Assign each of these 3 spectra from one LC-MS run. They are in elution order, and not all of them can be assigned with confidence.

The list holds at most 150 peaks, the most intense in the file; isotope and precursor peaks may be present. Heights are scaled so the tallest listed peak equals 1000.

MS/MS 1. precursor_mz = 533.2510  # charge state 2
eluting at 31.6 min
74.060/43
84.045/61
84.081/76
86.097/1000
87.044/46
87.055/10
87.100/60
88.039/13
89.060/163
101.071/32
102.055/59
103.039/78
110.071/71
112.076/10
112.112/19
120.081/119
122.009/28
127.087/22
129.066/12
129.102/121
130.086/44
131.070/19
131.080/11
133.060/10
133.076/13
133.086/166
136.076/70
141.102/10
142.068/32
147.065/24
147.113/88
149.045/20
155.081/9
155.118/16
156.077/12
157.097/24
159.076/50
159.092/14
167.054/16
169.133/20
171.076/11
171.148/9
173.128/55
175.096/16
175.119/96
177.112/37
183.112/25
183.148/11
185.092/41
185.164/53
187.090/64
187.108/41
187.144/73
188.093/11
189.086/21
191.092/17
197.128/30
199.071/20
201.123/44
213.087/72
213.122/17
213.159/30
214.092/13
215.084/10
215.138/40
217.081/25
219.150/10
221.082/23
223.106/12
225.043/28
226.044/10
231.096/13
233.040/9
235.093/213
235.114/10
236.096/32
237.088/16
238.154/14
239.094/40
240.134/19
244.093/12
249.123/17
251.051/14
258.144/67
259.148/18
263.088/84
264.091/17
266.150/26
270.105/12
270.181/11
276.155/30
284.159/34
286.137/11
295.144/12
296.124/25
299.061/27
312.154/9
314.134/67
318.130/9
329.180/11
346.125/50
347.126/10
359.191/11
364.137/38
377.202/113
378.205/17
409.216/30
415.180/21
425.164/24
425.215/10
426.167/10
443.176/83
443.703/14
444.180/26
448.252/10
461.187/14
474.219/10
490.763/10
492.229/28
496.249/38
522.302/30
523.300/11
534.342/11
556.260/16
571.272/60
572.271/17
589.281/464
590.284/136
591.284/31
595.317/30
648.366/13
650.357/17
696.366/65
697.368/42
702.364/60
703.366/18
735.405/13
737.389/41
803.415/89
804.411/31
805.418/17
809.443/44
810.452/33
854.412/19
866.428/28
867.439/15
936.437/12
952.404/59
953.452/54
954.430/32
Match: IC[+45.9877]TLPDTEK [high, 90%]
Measured neutral mass: 1064.487 Da
Annotated peaks: 147.113: y1, 276.155: y2, 377.202: y3, 492.229: y4, 589.281: y5, 295.144: y5++, 702.364: y6, 803.415: y7, 952.404: y8, 263.088: b2, 364.137: b3, 129.102: y1-H2O, 130.086: y1-NH3, 258.144: y2-H2O, 359.191: y3-H2O, 474.219: y4-H2O, 571.272: y5-H2O, 286.137: y5-H2O++, 346.125: b3-H2O, 556.260: b5-H2O, 235.093: a2, 185.092: internal-PD-CO, 187.144: internal-TL-CO, 189.086: internal-DT-CO, 197.128: internal-TL-H2O, 199.071: internal-DT-H2O, 213.087: internal-PD, 215.138: internal-TL, 217.081: internal-DT, 231.096: internal-TE, 233.040: internal-C[+45.9877]T-H2O, 251.051: internal-C[+45.9877]T, 296.124: internal-PDT-H2O, 314.134: internal-PDT, 443.176: internal-PDTE, 461.187: internal-C[+45.9877]TLP, 74.060: imm T, 84.045: imm E-H2O, 84.081: imm K-NH3, 86.097: imm L/I, 88.039: imm D, 102.055: imm E, 87.100: imm L/I 13C, 214.092: internal-PD 13C, 236.096: a2 13C, 259.148: y2-H2O 13C, 264.091: b2 13C, 347.126: b3-H2O 13C, 378.205: y3 13C, 444.180: internal-PDTE 13C, 572.271: y5-H2O 13C, 590.284: y5 13C, 591.284: y5 13C2, 703.366: y6 13C, 804.411: y7 13C, 805.418: y7 13C2

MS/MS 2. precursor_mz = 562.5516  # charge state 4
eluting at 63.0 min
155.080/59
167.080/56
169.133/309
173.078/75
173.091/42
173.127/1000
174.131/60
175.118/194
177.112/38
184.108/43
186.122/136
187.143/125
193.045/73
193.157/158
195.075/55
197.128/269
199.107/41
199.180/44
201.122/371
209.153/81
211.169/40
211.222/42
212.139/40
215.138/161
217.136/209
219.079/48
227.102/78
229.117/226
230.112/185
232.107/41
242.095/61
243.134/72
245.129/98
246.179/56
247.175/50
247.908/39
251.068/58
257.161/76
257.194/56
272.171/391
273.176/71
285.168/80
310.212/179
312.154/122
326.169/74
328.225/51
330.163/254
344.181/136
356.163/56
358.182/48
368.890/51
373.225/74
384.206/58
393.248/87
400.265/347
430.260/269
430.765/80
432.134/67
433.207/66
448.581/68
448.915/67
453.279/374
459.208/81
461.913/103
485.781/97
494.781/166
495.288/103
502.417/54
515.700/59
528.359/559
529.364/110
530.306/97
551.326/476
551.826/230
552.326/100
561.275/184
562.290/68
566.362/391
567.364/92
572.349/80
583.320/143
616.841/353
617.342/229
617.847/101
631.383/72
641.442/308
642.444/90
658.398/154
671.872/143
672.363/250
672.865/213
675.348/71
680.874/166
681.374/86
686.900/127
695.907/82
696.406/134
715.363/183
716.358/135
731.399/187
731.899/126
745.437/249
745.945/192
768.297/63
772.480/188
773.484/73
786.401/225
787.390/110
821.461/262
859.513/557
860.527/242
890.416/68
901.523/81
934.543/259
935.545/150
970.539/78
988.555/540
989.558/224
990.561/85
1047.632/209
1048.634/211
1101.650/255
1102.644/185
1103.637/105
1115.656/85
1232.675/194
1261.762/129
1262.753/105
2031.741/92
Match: AGKPVIC[+45.9877]ATQMLESMIKKPR [high, 90%]
Measured neutral mass: 2246.177 Da
Annotated peaks: 175.118: y1, 272.171: y2, 400.265: y3, 528.359: y4, 641.442: y5, 772.480: y6, 859.513: y7, 430.260: y7++, 988.555: y8, 494.781: y8++, 1101.650: y9, 551.326: y9++, 1232.675: y10, 616.841: y10++, 680.874: y11++, 731.399: y12++, 257.161: b3, 453.279: b5, 566.362: b6, 715.363: b7, 358.182: b7++, 786.401: b8, 970.539: y8-H2O, 485.781: y8-H2O++, 671.872: y11-H2O++, 672.363: y11-NH3++, 155.080: internal-AT-H2O, 169.133: internal-PV-CO, 173.091: internal-AT, 186.122: internal-GK, 197.128: internal-PV, 215.138: internal-LE-CO, 217.136: internal-ML-CO, 219.079: internal-SM, 230.112: internal-TQ, 243.134: internal-LE, 245.129: internal-ML, 257.194: internal-KK, 310.212: internal-PVI, 312.154: internal-LES-H2O, 330.163: internal-LES, 373.225: internal-MIK, 459.208: internal-PVIC[+45.9877], 273.176: y2 13C, 430.765: y7++ 13C, 495.288: y8++ 13C, 529.364: y4 13C, 551.826: y9++ 13C, 552.326: y9++ 13C2, 567.364: b6 13C, 617.342: y10++ 13C, 617.847: y10++ 13C2, 642.444: y5 13C, 672.865: y11-NH3++ 13C, 681.374: y11++ 13C, 731.899: y12++ 13C, 773.484: y6 13C, 989.558: y8 13C, 990.561: y8 13C2, 1102.644: y9 13C

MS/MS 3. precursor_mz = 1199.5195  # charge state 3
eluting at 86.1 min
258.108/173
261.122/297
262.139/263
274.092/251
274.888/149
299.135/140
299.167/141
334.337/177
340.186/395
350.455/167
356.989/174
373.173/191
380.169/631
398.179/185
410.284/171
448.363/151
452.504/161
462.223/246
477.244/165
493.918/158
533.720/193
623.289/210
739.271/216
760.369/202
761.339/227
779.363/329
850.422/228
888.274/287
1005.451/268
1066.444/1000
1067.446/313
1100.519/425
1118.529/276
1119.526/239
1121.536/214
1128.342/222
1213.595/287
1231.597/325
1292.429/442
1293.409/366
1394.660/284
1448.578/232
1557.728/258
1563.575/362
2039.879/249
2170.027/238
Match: HPYFYAPELLYYANKYN[+0.9840]GVFQEC[+45.9877]C[+45.9877]QAEDK [low, 55%] or HPYFYAPELLYYANKYNGVFQEC[+45.9877]C[+45.9877]QAEDK picked at isotope +1 [very low, 30%]
Either deamidation, or the instrument picked a heavier isotope.
Measured neutral mass: 3595.537 Da
Annotated peaks (first sequence): 262.139: y2, 462.223: y4, 739.271: y6, 888.274: y7, 1292.429: y10, 1563.575: y13, 398.179: b3, 779.363: b6, 1005.451: b8, 1118.529: b9, 1231.597: b10, 1394.660: b11, 1557.728: b12, 373.173: y3-H2O, 1128.342: y9-NH3, 380.169: b3-H2O, 761.339: b6-H2O, 1100.519: b9-H2O, 1213.595: b10-H2O, 258.108: internal-QE, 261.122: internal-PY, 340.186: internal-PEL, 477.244: internal-YANK, 1119.526: b9 13C

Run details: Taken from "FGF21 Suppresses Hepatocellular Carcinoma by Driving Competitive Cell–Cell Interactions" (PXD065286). The material is from Canis lupus familiaris. MDCK cells with Tet-induced Scrib shRNA, biotin-switch assay, S-nitrosylated cysteines labelled with iodoTMT, anti-FLAG immunoprecipitation of ASK1, tryptic digestion, LC-MS/MS on Q Exactive. The proteins were cleaved with trypsin. Acquisition instrument: Q Exactive.